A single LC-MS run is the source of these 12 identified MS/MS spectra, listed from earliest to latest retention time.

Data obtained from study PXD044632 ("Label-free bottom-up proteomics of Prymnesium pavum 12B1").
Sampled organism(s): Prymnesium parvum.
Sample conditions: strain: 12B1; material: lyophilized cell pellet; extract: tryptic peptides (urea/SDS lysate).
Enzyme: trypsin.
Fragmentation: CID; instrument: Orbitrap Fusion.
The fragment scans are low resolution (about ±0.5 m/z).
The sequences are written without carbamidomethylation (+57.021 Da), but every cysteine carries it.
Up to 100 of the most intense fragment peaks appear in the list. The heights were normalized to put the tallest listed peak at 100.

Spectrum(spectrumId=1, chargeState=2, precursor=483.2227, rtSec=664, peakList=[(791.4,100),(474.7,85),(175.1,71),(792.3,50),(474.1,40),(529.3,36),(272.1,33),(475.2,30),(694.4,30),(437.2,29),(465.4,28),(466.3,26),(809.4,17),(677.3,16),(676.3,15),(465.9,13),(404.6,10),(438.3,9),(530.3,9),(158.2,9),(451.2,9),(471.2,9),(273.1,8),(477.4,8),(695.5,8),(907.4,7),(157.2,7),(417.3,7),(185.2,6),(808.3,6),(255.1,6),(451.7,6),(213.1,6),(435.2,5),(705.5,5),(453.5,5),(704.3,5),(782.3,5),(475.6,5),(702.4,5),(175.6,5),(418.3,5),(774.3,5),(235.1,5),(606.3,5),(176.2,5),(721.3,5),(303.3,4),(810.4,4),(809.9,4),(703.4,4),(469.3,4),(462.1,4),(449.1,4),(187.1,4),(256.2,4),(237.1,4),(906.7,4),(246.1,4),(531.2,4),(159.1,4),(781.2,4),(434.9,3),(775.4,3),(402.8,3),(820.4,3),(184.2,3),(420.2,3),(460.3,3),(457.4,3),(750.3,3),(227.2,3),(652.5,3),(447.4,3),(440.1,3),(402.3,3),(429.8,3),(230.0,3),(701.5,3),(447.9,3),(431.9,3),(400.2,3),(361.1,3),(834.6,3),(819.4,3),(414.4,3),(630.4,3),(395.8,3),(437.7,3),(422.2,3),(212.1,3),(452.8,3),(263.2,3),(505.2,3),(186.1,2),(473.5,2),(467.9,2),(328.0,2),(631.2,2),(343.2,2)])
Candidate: RDQEFDR (99%)
Matched intensity: 49% | Backbone bonds with an ion: 6 of 6
Identified fragments: 791.4 = b6+ | 175.1 = y1+ | 792.3 = b6+ 13C | 474.1 = precursor-H2O++ | 529.3 = b4+ | 272.1 = b2+ | 694.4 = y5+ | 437.2 = y3+ | 809.4 = y6+ | 677.3 = y5-NH3+ | 676.3 = b5+ | 530.3 = b4+ 13C | 158.2 = y1-NH3+ | 695.5 = y5+ 13C | 157.2 = y1-H2O+ | 255.1 = b2-NH3+ | 774.3 = b6-NH3+ | 420.2 = y3-NH3+ | 400.2 = b3+

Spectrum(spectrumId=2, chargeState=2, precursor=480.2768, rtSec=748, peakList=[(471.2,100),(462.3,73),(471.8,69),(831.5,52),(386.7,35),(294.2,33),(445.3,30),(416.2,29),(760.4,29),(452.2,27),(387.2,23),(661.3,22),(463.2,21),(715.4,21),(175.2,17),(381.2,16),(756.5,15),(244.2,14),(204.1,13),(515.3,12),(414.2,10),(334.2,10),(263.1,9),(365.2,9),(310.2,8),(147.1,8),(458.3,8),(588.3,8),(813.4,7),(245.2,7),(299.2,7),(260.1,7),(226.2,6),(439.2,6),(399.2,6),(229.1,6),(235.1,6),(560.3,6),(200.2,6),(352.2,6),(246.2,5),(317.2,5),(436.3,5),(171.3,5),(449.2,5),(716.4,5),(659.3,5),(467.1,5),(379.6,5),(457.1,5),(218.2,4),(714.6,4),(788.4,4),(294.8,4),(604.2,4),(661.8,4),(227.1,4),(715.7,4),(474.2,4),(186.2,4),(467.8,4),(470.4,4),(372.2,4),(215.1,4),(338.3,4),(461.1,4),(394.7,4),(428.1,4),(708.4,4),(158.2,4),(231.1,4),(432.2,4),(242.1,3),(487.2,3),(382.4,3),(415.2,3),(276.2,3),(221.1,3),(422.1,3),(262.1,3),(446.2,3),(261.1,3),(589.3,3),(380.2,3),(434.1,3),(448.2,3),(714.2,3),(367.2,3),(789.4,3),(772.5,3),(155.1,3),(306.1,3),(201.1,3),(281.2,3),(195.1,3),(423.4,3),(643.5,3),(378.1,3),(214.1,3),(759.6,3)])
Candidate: KAVTDGAIGK (99%)
Matched intensity: 33% | Backbone bonds with an ion: 8 of 9
Identified fragments: 471.2 = precursor-H2O++ | 831.5 = y9+ | 445.3 = y5+ | 416.2 = y9++ | 760.4 = y8+ | 661.3 = y7+ | 756.5 = b8+ | 204.1 = y2+ | 515.3 = b5+ | 147.1 = y1+ | 560.3 = y6+ | 200.2 = b2+ | 317.2 = y3+ | 186.2 = y2-H2O+ | 446.2 = y5+ 13C

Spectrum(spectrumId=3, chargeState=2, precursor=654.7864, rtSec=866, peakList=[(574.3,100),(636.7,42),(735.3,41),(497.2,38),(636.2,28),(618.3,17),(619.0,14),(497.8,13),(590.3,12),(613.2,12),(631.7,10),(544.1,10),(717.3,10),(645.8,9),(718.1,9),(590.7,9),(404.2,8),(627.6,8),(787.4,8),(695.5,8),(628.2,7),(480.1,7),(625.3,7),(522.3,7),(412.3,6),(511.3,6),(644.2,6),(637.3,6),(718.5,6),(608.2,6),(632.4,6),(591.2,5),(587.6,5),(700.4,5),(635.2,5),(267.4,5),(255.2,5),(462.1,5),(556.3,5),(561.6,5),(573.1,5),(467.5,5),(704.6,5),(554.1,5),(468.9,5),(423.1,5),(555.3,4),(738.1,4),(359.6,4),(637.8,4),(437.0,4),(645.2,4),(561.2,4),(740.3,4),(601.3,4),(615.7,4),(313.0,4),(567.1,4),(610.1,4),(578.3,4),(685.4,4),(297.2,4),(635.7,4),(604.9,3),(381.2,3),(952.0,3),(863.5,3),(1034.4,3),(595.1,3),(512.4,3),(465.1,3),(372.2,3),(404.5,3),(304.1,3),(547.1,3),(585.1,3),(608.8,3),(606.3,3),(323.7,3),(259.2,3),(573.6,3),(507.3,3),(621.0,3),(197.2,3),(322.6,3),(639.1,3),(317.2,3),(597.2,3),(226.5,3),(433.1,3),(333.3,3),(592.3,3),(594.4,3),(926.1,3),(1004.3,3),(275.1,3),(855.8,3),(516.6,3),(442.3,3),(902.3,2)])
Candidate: ASESM(+15.99)NVPSDQK (99%)
Matched intensity: 32% | Backbone bonds with an ion: 4 of 11
Identified fragments: 574.3 = y5+ | 735.3 = b7+ | 636.2 = b6+ | 618.3 = b6-H2O+ | 717.3 = b7-H2O+ | 645.8 = precursor-H2O++ | 787.4 = y7+ | 522.3 = b5+ | 556.3 = y5-H2O+ | 1034.4 = b10+ | 275.1 = y2+

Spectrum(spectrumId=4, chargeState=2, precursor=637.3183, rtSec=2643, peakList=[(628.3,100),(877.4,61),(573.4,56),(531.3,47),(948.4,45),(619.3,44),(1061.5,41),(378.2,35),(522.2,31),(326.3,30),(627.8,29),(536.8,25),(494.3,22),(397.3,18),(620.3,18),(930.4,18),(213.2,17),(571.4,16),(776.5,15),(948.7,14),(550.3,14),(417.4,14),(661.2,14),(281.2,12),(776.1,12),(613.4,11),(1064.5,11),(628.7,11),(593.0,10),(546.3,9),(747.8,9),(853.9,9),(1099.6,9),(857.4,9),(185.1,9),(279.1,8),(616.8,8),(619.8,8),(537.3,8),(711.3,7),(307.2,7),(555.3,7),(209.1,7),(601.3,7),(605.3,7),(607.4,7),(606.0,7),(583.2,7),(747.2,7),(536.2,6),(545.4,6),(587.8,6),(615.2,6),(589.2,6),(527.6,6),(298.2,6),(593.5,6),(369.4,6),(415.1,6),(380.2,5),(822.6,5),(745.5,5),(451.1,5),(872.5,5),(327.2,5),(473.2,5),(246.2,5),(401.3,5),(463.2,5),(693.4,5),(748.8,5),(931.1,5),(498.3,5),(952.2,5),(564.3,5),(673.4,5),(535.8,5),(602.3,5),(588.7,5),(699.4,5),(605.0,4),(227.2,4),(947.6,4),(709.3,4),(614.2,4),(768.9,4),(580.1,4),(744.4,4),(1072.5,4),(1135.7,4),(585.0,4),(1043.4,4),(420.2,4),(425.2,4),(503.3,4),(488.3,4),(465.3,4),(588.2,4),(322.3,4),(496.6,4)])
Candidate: VLLATDDEGNAR (99%)
Matched intensity: 42% | Backbone bonds with an ion: 9 of 11
Identified fragments: 628.3 = precursor-H2O++ | 877.4 = y8+ | 531.3 = y10++ | 948.4 = y9+ | 1061.5 = y10+ | 326.3 = b3+ | 397.3 = b4+ | 930.4 = y9-H2O+ | 213.2 = b2+ | 776.5 = y7+ | 417.4 = y4+ | 661.2 = y6+ | 613.4 = b6+ | 546.3 = y5+ | 1099.6 = b11+ | 857.4 = b8+ | 185.1 = a2+ | 298.2 = a3+ | 369.4 = a4+ | 246.2 = y2+ | 498.3 = b5+ | 614.2 = b6+ 13C | 1043.4 = y10-H2O+

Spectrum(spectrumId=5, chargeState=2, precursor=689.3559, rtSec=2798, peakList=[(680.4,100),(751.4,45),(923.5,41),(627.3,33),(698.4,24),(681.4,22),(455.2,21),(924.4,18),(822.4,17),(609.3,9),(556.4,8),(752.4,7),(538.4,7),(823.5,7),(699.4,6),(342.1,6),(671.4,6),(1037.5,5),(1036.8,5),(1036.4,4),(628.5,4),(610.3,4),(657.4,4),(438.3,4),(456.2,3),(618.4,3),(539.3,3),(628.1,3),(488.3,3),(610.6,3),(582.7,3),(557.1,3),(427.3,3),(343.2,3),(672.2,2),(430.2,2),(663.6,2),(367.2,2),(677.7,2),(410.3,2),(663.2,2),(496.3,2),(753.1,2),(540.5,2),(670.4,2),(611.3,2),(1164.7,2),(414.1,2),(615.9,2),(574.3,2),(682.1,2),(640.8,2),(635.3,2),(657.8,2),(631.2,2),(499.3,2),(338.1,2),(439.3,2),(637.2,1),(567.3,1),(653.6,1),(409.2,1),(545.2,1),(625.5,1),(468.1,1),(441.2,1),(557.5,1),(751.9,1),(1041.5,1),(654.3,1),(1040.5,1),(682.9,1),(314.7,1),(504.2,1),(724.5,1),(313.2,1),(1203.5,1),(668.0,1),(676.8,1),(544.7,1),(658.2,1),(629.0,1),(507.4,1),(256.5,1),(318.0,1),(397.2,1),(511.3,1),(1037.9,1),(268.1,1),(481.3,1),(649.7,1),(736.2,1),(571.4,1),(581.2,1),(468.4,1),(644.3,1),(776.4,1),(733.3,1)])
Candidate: AAAQITAAPSSAYR (99%)
Matched intensity: 49% | Backbone bonds with an ion: 7 of 13
Identified fragments: 751.4 = y7+ | 923.5 = y9+ | 627.3 = b7+ | 698.4 = b8+ | 455.2 = b5+ | 924.4 = y9+ 13C | 822.4 = y8+ | 609.3 = b7-H2O+ or y12-H2O++ | 556.4 = b6+ | 538.4 = b6-H2O+ | 823.5 = y8+ 13C | 699.4 = b8+ 13C | 342.1 = b4+ | 438.3 = b5-NH3+ | 456.2 = b5+ 13C | 618.4 = y12++ | 628.1 = b7+ 13C | 427.3 = a5+ | 496.3 = y4+

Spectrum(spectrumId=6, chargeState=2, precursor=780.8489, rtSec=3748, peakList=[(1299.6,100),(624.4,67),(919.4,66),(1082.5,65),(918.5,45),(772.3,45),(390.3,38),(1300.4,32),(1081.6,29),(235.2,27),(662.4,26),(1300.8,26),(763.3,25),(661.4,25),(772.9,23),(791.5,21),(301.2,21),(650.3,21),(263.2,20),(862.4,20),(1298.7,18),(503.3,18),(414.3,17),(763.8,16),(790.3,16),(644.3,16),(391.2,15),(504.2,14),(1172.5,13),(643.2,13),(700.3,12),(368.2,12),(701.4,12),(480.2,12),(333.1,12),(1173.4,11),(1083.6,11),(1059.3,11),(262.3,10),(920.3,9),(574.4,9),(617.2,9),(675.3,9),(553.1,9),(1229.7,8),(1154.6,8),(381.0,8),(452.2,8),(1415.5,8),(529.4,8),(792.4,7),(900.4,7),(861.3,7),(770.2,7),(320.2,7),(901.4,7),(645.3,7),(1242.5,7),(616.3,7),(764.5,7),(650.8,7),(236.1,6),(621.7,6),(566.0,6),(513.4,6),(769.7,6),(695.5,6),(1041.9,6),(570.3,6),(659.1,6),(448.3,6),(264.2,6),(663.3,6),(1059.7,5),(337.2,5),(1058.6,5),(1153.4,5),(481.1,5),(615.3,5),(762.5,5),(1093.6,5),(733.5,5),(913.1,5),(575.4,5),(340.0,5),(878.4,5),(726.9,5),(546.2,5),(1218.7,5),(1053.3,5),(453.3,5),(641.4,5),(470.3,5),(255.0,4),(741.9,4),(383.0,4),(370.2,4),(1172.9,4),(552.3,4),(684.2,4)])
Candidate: YVGCYGAESALGADK (99%)
Matched intensity: 36% | Backbone bonds with an ion: 12 of 14
Identified fragments: 1299.6 = b13+ | 918.5 = y10+ | 390.3 = y4+ | 1300.4 = b13+ 13C | 1081.6 = y11+ | 235.2 = a2+ | 661.4 = y7+ | 263.2 = b2+ | 1298.7 = y13+ | 503.3 = y5+ | 790.3 = y8+ | 644.3 = y7-NH3+ | 643.2 = b5+ | 700.3 = b6+ | 480.2 = b4+ | 333.1 = y3+ | 262.3 = y2+ | 574.4 = y6+ | 452.2 = a4+ | 861.3 = y9+ | 320.2 = b3+ | 645.3 = y7-NH3+ 13C | 1058.6 = b10+ | 481.1 = b4+ 13C | 615.3 = a5+

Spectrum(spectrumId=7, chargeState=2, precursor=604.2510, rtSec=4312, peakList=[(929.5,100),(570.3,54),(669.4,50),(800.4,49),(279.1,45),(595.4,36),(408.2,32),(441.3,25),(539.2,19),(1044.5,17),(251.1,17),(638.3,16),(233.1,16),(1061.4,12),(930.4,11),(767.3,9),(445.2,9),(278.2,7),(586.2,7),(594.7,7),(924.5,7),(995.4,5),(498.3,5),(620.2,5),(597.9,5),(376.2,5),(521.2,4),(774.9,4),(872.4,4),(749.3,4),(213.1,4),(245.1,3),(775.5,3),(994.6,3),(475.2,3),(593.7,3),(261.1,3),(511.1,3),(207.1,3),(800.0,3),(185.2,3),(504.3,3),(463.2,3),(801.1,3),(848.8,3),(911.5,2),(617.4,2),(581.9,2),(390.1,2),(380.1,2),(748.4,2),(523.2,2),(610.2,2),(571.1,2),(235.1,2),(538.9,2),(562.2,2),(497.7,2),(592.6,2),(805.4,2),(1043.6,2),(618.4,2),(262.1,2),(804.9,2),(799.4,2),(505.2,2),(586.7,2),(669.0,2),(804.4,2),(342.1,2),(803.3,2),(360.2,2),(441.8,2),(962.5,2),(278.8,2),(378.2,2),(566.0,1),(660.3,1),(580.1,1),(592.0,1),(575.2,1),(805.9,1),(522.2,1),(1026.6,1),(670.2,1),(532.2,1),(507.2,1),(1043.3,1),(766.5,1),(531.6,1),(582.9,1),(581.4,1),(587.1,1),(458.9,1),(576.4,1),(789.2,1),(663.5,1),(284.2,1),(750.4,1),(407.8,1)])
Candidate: YDEMVEYMK (99%)
Matched intensity: 72% | Backbone bonds with an ion: 8 of 8
Identified fragments: 929.5 = y7+ | 570.3 = y4+ | 669.4 = y5+ | 800.4 = y6+ | 279.1 = b2+ | 595.4 = precursor-H2O++ | 408.2 = b3+ | 441.3 = y3+ | 539.2 = b4+ | 1044.5 = y8+ | 251.1 = a2+ | 638.3 = b5+ | 1061.4 = b8+ | 930.4 = b7+ | 767.3 = b6+ | 278.2 = y2+ | 620.2 = b5-H2O+ | 521.2 = b4-H2O+ | 749.3 = b6-H2O+ | 911.5 = y7-H2O+ | 390.1 = b3-H2O+ | 571.1 = y4+ 13C | 522.2 = b4-H2O+ 13C | 670.2 = y5+ 13C | 750.4 = b6-H2O+ 13C

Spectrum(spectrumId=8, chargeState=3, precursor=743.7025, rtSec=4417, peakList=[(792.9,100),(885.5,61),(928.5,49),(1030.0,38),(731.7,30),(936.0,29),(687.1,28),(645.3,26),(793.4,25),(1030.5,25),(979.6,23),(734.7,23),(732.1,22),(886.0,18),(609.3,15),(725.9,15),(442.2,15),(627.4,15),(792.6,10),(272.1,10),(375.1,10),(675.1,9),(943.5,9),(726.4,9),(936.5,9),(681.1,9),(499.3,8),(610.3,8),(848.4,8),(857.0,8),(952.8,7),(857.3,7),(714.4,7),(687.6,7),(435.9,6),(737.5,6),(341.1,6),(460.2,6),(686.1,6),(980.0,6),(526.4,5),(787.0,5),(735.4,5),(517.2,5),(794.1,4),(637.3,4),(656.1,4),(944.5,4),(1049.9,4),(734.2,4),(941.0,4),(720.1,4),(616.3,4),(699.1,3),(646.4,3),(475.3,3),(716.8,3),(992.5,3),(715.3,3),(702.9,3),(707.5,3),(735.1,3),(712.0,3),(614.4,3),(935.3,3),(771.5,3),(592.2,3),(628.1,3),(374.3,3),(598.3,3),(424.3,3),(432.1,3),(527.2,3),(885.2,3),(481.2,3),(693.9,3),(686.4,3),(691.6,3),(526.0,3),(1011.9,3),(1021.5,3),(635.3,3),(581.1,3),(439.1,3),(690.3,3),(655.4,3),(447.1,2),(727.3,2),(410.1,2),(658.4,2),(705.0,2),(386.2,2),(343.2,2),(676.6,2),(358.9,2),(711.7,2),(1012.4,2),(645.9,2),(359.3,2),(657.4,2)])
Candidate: AVTSTGQPPEEFDVGPLDNKK (90%)
Matched intensity: 40% | Backbone bonds with an ion: 6 of 20
Identified fragments: 792.9 = y14++ | 885.5 = y16++ | 1030.0 = y19++ | 936.0 = y17++ | 687.1 = y12-H2O++ or y19+++ | 645.3 = b7+ | 979.6 = y18++ | 442.2 = b5-H2O+ | 627.4 = b7-H2O+ | 272.1 = b3+ | 499.3 = b6-H2O+ | 460.2 = b5+ | 771.5 = y7+ | 359.3 = b4+

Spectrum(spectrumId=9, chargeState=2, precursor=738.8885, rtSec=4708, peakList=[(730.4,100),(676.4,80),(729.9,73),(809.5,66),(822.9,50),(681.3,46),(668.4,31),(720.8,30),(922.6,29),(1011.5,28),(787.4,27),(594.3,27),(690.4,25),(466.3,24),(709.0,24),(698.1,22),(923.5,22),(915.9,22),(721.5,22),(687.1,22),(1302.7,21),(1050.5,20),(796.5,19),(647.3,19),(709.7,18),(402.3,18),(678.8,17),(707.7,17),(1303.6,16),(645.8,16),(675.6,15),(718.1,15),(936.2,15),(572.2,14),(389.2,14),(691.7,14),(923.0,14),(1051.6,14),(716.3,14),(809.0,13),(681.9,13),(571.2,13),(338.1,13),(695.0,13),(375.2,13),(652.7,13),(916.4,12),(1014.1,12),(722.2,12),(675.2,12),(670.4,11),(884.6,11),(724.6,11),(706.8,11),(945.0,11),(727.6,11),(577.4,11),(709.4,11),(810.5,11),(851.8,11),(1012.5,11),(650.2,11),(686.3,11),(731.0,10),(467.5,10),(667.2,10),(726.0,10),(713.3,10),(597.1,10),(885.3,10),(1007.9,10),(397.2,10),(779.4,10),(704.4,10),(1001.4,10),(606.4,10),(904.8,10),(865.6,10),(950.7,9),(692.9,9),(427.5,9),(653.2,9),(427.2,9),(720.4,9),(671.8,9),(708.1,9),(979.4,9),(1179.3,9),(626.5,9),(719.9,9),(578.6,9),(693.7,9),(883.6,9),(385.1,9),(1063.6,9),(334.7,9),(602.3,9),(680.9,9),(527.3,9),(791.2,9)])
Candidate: ALLEQLQSQQYR (99%)
Matched intensity: 30% | Backbone bonds with an ion: 8 of 11
Identified fragments: 730.4 = precursor-H2O++ | 809.5 = y6+ | 681.3 = y5+ | 668.4 = b6+ | 922.6 = y7+ | 1011.5 = b9+ | 594.3 = y4+ | 466.3 = y3+ | 1302.7 = b11+ | 1050.5 = y8+ | 796.5 = b7+ | 1303.6 = b11+ 13C | 1051.6 = y8+ 13C | 338.1 = y2+ | 810.5 = y6+ 13C | 1012.5 = b9+ 13C | 467.5 = y3+ 13C | 779.4 = b7-NH3+ | 427.2 = b4+ | 527.3 = a5+

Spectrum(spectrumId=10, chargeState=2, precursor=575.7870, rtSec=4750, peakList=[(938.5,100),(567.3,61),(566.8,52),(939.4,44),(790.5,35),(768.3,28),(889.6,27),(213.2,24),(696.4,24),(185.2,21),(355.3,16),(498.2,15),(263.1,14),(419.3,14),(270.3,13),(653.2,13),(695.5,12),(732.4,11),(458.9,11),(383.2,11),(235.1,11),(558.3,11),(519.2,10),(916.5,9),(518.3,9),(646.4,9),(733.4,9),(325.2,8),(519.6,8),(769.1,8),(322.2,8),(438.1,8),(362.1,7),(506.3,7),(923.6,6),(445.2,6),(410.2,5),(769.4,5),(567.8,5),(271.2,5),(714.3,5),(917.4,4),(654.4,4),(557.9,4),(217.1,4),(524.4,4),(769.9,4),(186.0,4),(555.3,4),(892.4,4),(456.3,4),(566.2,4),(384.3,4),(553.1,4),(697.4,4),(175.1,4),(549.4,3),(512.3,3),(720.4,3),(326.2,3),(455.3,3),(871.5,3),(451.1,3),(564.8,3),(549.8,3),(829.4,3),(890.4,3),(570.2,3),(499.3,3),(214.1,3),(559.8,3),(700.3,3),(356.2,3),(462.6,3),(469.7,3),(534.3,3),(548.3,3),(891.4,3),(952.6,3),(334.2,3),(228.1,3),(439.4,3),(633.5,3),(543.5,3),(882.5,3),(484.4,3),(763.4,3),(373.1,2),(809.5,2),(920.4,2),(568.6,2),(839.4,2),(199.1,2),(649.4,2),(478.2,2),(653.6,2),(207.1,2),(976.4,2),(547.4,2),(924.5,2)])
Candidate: LVGLDSDEFR (99%)
Matched intensity: 44% | Backbone bonds with an ion: 9 of 9
Identified fragments: 938.5 = y8+ | 566.8 = precursor-H2O++ | 939.4 = y8+ 13C | 768.3 = y6+ | 213.2 = b2+ | 185.2 = a2+ | 355.3 = a4+ | 498.2 = b5+ | 270.3 = b3+ | 653.2 = y5+ | 383.2 = b4+ | 519.2 = y9++ | 769.1 = y6+ 13C | 322.2 = y2+ | 566.2 = y4+ | 384.3 = b4+ 13C | 175.1 = y1+ | 451.1 = y3+ | 829.4 = b8+ | 499.3 = b5+ 13C | 700.3 = b7+ | 920.4 = y8-H2O+ | 976.4 = b9+

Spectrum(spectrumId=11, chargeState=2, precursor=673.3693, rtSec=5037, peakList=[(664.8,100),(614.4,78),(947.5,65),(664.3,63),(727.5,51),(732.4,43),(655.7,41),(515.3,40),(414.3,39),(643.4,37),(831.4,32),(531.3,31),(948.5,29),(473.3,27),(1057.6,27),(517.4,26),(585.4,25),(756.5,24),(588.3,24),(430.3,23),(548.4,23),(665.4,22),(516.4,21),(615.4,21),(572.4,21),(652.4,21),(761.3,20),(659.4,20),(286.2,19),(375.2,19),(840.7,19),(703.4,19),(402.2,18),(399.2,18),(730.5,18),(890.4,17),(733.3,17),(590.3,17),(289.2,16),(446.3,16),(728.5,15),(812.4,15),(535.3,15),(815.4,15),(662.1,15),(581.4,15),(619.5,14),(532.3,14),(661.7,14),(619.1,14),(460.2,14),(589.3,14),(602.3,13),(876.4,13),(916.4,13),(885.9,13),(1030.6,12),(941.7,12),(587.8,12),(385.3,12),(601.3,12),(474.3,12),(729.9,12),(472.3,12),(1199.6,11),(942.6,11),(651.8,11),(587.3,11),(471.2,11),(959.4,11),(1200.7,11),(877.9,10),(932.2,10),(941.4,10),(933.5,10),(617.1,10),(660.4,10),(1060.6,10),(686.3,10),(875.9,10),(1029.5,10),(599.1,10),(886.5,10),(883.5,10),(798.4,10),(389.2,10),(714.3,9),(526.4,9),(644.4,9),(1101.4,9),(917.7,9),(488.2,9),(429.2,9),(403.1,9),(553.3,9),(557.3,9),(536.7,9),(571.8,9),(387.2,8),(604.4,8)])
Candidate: TGMESLIVTPVAK (99%)
Matched intensity: 27% | Backbone bonds with an ion: 7 of 12
Identified fragments: 664.8 = precursor-H2O++ | 614.4 = y6+ | 727.5 = y7+ | 732.4 = b7+ | 515.3 = y5+ | 414.3 = y4+ | 831.4 = b8+ | 615.4 = y6+ 13C | 840.7 = y8+ | 733.3 = b7+ 13C | 728.5 = y7+ 13C | 601.3 = b6-H2O+ | 1199.6 = b12+ | 1200.7 = b12+ 13C | 1029.5 = b10+ | 488.2 = b5-H2O+

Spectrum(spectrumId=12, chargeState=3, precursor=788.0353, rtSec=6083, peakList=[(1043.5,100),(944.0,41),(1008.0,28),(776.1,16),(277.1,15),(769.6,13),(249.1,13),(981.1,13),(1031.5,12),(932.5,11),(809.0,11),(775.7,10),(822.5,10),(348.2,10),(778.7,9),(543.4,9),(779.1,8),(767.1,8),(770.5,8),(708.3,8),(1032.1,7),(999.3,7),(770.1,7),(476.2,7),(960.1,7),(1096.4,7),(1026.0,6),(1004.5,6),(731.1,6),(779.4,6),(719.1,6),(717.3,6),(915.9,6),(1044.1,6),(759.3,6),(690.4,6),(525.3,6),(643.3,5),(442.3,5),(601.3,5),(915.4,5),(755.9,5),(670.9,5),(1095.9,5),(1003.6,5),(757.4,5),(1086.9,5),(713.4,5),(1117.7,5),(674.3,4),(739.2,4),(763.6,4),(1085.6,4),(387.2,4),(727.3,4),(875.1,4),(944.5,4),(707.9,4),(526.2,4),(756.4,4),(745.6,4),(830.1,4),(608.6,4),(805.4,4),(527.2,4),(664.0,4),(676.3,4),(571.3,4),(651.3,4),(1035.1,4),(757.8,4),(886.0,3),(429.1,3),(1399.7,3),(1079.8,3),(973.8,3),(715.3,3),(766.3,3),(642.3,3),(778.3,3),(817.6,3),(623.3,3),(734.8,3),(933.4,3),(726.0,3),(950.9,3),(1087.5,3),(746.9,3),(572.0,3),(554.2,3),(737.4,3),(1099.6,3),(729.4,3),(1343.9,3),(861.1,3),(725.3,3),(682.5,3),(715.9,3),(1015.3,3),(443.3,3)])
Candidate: FEAQGWEVLTVDGHDMEAVTK (99%)
Matched intensity: 33% | Backbone bonds with an ion: 5 of 20
Identified fragments: 1043.5 = y19++ | 944.0 = y17++ | 1008.0 = y18++ | 277.1 = b2+ | 249.1 = a2+ | 822.5 = y15++ | 348.2 = b3+ | 476.2 = b4+ | 601.3 = y11++